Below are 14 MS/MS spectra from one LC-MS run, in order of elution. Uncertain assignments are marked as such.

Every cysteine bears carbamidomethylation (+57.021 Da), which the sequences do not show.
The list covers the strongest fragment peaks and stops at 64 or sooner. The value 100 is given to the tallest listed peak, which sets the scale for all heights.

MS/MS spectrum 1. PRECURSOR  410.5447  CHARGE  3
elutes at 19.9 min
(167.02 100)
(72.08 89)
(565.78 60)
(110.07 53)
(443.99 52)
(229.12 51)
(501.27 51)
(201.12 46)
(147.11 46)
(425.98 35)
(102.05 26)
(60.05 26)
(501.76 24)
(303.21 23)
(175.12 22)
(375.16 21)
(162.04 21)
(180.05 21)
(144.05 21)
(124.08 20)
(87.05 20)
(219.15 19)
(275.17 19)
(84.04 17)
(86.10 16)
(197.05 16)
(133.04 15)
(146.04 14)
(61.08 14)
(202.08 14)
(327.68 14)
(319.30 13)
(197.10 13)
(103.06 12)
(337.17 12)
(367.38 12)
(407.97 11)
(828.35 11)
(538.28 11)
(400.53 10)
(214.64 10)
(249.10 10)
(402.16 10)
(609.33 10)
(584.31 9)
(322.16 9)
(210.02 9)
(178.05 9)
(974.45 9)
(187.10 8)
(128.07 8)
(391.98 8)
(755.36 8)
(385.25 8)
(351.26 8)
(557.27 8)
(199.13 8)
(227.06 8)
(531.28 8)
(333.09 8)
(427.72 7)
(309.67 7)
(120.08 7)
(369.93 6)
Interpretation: VEFVHEADKR
Reliability: 80%
Fragment assignments:
* 72.08 = imm V
* 110.07 = imm H
* 120.08 = imm F
* 175.12 = y1
* 201.12 = a2
* 229.12 = b2
* 303.21 = y2
* 309.67 = y5^2+
* 501.27 = y8^2+
* 557.27 = y9-NH3^2+
* 565.78 = y9^2+

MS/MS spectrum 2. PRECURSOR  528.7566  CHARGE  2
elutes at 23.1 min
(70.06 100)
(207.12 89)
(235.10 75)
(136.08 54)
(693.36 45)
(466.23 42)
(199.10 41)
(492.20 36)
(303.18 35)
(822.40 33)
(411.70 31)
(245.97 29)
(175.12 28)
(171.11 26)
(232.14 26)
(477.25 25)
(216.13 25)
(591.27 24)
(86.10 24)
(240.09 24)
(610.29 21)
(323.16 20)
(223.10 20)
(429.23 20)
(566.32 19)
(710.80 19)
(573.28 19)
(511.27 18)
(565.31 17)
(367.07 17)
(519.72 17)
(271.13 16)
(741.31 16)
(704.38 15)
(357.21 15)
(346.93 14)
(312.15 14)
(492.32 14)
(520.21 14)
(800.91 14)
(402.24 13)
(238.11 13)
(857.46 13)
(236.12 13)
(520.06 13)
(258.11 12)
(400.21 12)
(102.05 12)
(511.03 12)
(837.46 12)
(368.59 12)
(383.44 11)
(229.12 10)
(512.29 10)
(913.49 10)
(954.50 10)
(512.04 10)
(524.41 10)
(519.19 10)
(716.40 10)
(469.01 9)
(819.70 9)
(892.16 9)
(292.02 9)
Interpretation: YAEQVYAGR
Reliability: 99%
Modifications: none; Molecular formula: C47H69N13O15; Order not fixed by the main ion series: Y1-A2
Fragment assignments:
* 136.08 = imm Y
* 175.12 = y1
* 207.12 = a2
* 232.14 = y2
* 235.10 = b2
* 303.18 = y3
* 411.70 = y7^2+
* 466.23 = y4
* 492.20 = b4
* 565.31 = y5
* 573.28 = b5-H2O
* 591.27 = b5
* 693.36 = y6
* 822.40 = y7

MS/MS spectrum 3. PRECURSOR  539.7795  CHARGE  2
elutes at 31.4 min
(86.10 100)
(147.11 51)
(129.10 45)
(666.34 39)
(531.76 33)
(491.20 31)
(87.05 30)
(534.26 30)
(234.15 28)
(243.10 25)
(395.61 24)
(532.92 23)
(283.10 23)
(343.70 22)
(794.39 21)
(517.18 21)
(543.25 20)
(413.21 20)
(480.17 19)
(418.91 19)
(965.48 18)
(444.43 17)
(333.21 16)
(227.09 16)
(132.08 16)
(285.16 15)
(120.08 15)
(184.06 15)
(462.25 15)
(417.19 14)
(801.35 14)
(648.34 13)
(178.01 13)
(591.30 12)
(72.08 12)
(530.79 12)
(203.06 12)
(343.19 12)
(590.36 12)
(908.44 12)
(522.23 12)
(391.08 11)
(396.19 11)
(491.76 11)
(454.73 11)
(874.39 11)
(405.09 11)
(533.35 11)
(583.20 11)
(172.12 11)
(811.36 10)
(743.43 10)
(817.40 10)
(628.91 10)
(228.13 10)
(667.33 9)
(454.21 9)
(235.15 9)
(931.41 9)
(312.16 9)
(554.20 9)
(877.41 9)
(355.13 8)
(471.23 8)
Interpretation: LGNQGFEVSK
Reliability: 99%
Modifications: none; Molecular formula: C47H75N13O16; Order not fixed by the main ion series: G5-F6
Fragment assignments:
* 72.08 = imm V
* 86.10 = imm L/I
* 147.11 = y1
* 234.15 = y2
* 285.16 = b3
* 333.21 = y3
* 396.19 = b4-NH3
* 413.21 = b4
* 454.73 = y8^2+
* 462.25 = y4
* 648.34 = y6-H2O
* 666.34 = y6
* 908.44 = y8
* 965.48 = y9

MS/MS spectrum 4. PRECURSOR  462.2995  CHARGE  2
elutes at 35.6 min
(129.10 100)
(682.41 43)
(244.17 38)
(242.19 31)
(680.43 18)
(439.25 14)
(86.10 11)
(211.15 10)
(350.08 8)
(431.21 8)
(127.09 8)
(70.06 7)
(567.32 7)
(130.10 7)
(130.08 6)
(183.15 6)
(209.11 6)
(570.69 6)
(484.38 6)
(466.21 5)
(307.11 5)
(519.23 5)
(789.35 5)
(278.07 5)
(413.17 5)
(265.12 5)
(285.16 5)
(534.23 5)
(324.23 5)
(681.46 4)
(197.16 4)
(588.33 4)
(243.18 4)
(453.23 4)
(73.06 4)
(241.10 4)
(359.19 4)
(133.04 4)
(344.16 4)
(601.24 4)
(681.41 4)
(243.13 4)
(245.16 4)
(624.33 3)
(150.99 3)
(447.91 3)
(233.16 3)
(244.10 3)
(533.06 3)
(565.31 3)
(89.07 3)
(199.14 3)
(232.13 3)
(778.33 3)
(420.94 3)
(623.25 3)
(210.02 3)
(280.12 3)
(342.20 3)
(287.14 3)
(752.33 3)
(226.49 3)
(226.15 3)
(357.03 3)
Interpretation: IKPLIDPK
Reliability: 75%
Fragment assignments:
* 70.06 = imm P
* 86.10 = imm L/I
* 129.10 = y1-H2O
* 242.19 = b2
* 244.17 = y2
* 324.23 = PLI internal
* 342.20 = LID internal
* 359.19 = y3
* 680.43 = b6
* 682.41 = y6

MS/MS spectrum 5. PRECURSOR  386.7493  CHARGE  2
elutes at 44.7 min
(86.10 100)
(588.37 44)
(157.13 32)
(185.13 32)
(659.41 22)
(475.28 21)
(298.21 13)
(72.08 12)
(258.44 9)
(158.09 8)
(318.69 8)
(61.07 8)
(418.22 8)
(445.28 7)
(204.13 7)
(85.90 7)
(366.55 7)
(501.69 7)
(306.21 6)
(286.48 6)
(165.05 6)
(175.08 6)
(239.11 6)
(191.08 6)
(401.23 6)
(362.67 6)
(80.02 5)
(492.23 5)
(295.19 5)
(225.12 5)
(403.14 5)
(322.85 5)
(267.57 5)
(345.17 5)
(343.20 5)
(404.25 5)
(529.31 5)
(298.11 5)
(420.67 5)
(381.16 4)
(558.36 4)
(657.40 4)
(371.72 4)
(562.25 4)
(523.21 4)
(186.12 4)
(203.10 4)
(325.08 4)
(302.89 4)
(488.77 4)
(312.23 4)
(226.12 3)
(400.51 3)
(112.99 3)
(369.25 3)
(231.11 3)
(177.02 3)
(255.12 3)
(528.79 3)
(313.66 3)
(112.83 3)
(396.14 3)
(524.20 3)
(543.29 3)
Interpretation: LALASIGK
Reliability: 50%
Not ruled out: LAIASIGK - 50%
The I/L forms fit the peaks equally well.
Fragment assignments (best match):
* 86.10 = imm L/I
* 157.13 = a2
* 185.13 = b2
* 186.12 = y2-H2O
* 204.13 = y2
* 298.21 = b3
* 343.20 = ALAS internal
* 369.25 = b4
* 404.25 = y4
* 475.28 = y5
* 588.37 = y6
* 659.41 = y7

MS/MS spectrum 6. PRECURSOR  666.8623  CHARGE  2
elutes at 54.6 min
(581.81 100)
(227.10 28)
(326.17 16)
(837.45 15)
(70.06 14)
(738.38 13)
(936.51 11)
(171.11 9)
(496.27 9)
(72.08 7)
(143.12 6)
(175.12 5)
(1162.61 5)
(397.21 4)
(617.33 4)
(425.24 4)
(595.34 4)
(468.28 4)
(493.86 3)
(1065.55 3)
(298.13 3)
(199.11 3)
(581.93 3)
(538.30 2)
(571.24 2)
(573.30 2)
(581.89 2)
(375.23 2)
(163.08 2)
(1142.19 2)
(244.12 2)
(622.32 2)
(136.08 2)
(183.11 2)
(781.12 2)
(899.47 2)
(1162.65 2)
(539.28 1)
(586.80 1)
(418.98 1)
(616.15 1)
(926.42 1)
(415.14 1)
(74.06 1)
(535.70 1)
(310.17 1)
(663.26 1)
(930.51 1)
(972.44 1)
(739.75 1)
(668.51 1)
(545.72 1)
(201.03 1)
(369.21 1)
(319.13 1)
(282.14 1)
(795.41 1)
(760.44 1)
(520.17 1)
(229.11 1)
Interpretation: VAPEVVAEYTVR
Reliability: 99%
Modifications: none; Molecular formula: C60H97N15O19; Order not fixed by the main ion series: A7-E8, T10-V11
Fragment assignments:
* 70.06 = imm P
* 72.08 = imm V
* 136.08 = imm Y
* 143.12 = a2
* 171.11 = b2
* 175.12 = y1
* 199.11 = PE-CO internal
* 227.10 = PE internal
* 326.17 = PEV internal
* 369.21 = a4
* 375.23 = y3
* 397.21 = b4
* 425.24 = PEVV internal
* 468.28 = a5
* 496.27 = b5
* 538.30 = y4
* 573.30 = y10-NH3^2+
* 581.81 = y10^2+
* 595.34 = b6
* 617.33 = y11^2+
* 738.38 = y6
* 795.41 = b8
* 837.45 = y7
* 936.51 = y8
* 1065.55 = y9
* 1162.61 = y10

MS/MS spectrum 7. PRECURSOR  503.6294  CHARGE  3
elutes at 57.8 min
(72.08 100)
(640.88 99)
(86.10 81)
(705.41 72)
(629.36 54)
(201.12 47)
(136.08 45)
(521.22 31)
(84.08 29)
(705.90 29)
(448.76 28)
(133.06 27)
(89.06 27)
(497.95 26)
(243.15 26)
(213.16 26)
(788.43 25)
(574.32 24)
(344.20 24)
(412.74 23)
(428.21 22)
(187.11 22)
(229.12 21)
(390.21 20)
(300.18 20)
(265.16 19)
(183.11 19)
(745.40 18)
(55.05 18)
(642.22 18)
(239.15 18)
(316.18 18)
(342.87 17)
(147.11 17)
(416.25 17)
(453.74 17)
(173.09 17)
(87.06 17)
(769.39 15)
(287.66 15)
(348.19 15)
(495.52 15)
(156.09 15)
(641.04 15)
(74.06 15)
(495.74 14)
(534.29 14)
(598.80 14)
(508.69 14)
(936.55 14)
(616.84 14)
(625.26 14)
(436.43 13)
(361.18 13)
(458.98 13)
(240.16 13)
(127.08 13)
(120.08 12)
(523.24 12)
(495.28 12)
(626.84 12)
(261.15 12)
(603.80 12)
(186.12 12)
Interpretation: VEVRPQLILNAEK
Reliability: 80%
Fragment assignments:
* 72.08 = imm V
* 84.08 = imm K-NH3
* 86.10 = imm L/I
* 87.06 = imm N
* 147.11 = y1
* 201.12 = a2
* 229.12 = b2
* 287.66 = y5^2+
* 344.20 = y6^2+
* 497.95 = prec-NH3^3+
* 574.32 = y5
* 640.88 = y11^2+
* 705.41 = y12^2+

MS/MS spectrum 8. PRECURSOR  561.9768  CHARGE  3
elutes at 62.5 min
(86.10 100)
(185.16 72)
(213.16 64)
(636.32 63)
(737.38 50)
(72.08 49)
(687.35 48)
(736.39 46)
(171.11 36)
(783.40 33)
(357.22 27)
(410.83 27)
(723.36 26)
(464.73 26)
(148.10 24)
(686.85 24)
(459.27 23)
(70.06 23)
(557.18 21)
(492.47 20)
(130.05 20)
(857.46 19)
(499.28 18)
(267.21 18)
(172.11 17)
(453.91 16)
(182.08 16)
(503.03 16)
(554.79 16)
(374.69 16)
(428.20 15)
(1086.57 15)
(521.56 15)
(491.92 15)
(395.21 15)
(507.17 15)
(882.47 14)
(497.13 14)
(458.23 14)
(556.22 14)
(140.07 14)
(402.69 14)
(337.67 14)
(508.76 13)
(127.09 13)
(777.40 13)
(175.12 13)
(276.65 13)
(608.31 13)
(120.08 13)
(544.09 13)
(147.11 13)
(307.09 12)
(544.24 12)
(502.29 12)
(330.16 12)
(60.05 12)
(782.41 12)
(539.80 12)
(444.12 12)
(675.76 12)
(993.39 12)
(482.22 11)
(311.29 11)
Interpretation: IVVTGGAGFVGSHLVDR
Reliability: 99%
Modifications: none; Molecular formula: C75H122N22O22; Order not fixed by the main ion series: I1-V2, G5-A7, G8-F9, G11-H13, L14-D16
Fragment assignments:
* 72.08 = imm V
* 86.10 = imm L/I
* 120.08 = imm F
* 175.12 = y1
* 185.16 = a2
* 213.16 = b2
* 458.23 = y14^3+
* 502.29 = y4
* 636.32 = y13^2+
* 686.85 = y14^2+
* 736.39 = y15^2+
* 777.40 = y16-NH3^2+
* 783.40 = y7
* 882.47 = y8
* 1086.57 = y10

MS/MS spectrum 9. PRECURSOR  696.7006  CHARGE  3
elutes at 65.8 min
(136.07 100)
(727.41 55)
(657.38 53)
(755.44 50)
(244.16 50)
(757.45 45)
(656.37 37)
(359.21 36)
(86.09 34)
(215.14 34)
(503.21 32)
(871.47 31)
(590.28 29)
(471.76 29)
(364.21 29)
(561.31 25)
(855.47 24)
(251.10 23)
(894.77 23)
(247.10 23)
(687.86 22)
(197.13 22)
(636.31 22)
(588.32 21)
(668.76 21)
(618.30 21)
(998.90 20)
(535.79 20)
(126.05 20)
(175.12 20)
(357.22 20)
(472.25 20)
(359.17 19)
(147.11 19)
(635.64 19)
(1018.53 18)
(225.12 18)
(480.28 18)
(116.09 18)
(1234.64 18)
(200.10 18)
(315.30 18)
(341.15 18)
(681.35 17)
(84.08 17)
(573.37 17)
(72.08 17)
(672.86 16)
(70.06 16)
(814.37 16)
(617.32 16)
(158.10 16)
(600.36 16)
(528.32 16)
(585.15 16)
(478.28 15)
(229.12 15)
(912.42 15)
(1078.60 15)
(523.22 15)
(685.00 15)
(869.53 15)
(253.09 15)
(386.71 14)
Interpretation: GPLHGVPVNAQYQPLGGLDR
Reliability: 90%
Modifications: none; Molecular formula: C93H146N28O27; Order not fixed by the main ion series: G1-V6, P7-N9, P14-D19
Fragment assignments:
* 70.06 = imm P
* 72.08 = imm V
* 86.09 = imm L/I
* 136.07 = imm Y
* 175.12 = y1
* 364.21 = y7^2+
* 471.76 = b10^2+
* 535.79 = b11^2+
* 561.31 = b6
* 617.32 = b12^2+
* 681.35 = b13^2+
* 727.41 = y7
* 855.47 = y8
* 871.47 = b9
* 1018.53 = y9

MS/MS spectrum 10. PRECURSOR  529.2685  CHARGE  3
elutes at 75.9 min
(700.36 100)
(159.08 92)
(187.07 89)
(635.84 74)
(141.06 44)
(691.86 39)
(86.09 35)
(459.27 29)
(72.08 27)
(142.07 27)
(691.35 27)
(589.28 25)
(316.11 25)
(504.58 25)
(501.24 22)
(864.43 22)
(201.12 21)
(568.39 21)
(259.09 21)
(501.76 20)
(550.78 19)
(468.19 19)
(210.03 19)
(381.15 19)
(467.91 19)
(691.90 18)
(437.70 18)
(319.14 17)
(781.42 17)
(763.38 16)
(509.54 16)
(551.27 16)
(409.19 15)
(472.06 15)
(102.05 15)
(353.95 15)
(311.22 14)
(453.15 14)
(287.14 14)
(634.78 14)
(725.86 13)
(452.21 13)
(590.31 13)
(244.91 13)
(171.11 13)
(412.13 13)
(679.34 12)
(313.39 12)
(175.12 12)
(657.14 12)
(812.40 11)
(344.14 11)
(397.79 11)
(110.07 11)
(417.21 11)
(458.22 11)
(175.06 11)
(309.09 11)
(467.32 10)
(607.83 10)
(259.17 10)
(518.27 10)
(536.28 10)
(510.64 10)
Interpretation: GEEGLVHFQWLDR
Reliability: 90%
Modifications: none; Molecular formula: C72H104N20O21; Order not fixed by the main ion series: G1-E2, G4-L5, V6-H7, F8-R13
Fragment assignments:
* 72.08 = imm V
* 86.09 = imm L/I
* 102.05 = imm E
* 110.07 = imm H
* 159.08 = a2
* 187.07 = b2
* 259.09 = EE internal
* 316.11 = b3
* 550.78 = y8^2+
* 635.84 = y10^2+
* 691.35 = y11-H2O^2+
* 691.86 = y11-NH3^2+
* 700.36 = y11^2+
* 864.43 = y6

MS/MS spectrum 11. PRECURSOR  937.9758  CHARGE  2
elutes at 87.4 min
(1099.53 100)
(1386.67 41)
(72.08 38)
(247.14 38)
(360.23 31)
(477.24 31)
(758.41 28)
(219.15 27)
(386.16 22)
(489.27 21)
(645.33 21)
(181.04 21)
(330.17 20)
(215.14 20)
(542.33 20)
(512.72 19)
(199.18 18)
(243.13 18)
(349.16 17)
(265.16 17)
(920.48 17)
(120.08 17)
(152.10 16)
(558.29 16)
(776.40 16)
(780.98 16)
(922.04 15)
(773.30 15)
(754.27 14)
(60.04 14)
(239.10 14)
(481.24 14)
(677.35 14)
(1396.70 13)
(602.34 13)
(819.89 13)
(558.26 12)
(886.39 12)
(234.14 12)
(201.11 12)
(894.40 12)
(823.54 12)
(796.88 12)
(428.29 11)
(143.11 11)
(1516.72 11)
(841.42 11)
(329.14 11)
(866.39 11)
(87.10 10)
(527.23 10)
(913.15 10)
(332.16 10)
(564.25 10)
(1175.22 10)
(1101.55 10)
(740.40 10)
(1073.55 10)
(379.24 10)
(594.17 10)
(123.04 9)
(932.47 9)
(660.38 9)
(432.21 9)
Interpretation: VFLESSLPVVEYYDSK
Reliability: 90%
Modifications: none; Molecular formula: C88H131N17O28; Order not fixed by the main ion series: V1-F2, S5-L7, P8-D14, S15-K16
Fragment assignments:
* 72.08 = imm V
* 120.08 = imm F
* 219.15 = a2
* 234.14 = y2
* 247.14 = b2
* 330.17 = LES internal
* 360.23 = b3
* 489.27 = b4
* 558.29 = b5-H2O
* 645.33 = b6-H2O
* 758.41 = b7-H2O
* 776.40 = b7
* 886.39 = y7-NH3
* 1099.53 = y9
* 1386.67 = y12

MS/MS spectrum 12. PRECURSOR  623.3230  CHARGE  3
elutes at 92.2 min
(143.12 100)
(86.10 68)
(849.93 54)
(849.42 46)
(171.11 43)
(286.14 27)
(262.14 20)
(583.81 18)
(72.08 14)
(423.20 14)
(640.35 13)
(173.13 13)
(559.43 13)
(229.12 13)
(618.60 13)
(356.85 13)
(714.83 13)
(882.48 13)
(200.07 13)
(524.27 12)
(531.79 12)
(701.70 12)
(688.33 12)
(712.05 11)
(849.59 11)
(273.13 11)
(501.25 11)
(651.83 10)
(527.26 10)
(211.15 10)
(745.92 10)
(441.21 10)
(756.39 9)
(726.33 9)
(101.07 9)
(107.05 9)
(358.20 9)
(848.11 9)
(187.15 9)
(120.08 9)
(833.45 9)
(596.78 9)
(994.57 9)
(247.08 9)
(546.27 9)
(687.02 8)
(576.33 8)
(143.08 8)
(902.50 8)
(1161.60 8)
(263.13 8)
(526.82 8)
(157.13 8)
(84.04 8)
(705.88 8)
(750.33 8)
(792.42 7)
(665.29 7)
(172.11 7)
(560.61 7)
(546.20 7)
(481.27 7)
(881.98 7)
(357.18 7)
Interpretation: GIDATMILHDLPLSEDK
Reliability: 99%
Modifications: none; Molecular formula: C81H134N20O28S; Order not fixed by the main ion series: G1-I2, H9-E15, D16-K17
Fragment assignments:
* 86.10 = imm L/I
* 143.12 = a2
* 171.11 = b2
* 262.14 = y2
* 286.14 = b3
* 357.18 = b4
* 527.26 = y9^2+
* 583.81 = y10^2+
* 640.35 = y11^2+
* 705.88 = y12^2+
* 756.39 = y13^2+
* 849.42 = y15^2+
* 849.93 = y15^2+ isotope

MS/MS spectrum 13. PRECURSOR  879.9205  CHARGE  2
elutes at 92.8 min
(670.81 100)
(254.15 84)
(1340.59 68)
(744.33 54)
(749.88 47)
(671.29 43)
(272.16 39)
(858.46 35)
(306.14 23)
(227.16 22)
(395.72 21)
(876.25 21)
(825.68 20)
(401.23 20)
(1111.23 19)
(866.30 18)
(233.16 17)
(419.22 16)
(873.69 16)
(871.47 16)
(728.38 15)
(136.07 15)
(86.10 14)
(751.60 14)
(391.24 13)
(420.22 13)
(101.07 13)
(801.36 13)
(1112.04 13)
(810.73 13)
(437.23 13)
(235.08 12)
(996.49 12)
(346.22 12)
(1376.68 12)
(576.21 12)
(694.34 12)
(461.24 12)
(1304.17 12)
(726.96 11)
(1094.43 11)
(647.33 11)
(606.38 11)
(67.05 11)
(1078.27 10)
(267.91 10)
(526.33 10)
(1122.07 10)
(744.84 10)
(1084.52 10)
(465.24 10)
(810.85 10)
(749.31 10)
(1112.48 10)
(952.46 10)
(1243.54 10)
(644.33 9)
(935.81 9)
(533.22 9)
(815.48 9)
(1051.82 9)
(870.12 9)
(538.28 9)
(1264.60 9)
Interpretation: GTLFPMCGMNLTFNR
Reliability: 90%
Modifications: only the fixed ones; Molecular formula: C76H119N21O21S3; Order not fixed by the main ion series: G1-L3, G8-R15
Fragment assignments:
* 86.10 = imm L/I
* 254.15 = b3-H2O
* 272.16 = b3
* 419.22 = b4
* 647.33 = b6
* 670.81 = y11^2+
* 744.33 = y12^2+
* 952.46 = y8
* 1112.48 = y9
* 1243.54 = y10
* 1340.59 = y11

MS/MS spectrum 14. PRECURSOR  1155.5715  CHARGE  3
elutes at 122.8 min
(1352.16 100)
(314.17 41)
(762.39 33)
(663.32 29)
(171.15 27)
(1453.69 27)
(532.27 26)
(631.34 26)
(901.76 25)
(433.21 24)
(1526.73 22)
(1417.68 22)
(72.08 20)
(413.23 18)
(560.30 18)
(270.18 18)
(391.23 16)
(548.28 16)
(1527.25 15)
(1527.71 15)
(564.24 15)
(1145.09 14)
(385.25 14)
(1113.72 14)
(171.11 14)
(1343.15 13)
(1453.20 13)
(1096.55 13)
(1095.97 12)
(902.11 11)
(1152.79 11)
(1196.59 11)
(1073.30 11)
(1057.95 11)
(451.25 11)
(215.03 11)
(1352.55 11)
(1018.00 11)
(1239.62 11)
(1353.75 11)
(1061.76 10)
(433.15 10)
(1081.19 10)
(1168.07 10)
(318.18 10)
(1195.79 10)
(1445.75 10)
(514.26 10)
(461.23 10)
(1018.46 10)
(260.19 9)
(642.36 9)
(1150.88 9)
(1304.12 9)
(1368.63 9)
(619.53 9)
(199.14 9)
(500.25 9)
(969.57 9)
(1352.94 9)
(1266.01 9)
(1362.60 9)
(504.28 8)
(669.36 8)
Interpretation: VVDVFAMPQSGTGVSVEAVDHVFQTNMLDMLK
Reliability: 90%
Modifications: none; Molecular formula: C152H242N38O48S3; Order not fixed by the main ion series: P8-Q9, S10-D29, L31-K32
Fragment assignments:
* 72.08 = imm V
* 171.15 = a2
* 199.14 = b2
* 260.19 = y2
* 314.17 = b3
* 318.18 = VFA internal
* 385.25 = a4
* 391.23 = y3
* 413.23 = b4
* 433.21 = DVFA internal
* 560.30 = b5
* 631.34 = b6
* 762.39 = b7
* 1239.62 = y23^2+
* 1343.15 = y25-H2O^2+
* 1352.16 = y25^2+
* 1417.68 = y26^2+
* 1453.20 = y27^2+
* 1453.69 = y27^2+ isotope
* 1526.73 = y28^2+

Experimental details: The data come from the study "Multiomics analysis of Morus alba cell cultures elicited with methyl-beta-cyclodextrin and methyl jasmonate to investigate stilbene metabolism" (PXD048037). The sample originates from Morus alba. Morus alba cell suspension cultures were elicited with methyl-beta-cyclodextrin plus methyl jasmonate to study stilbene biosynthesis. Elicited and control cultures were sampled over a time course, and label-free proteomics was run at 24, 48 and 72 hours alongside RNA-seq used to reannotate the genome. Sample details: material: suspension culture cells; extract: total protein, phenol extraction, tryptic digest. Proteolytic enzyme: trypsin. Acquired on 6550 iFunnel Q-TOF LC/MS with CID.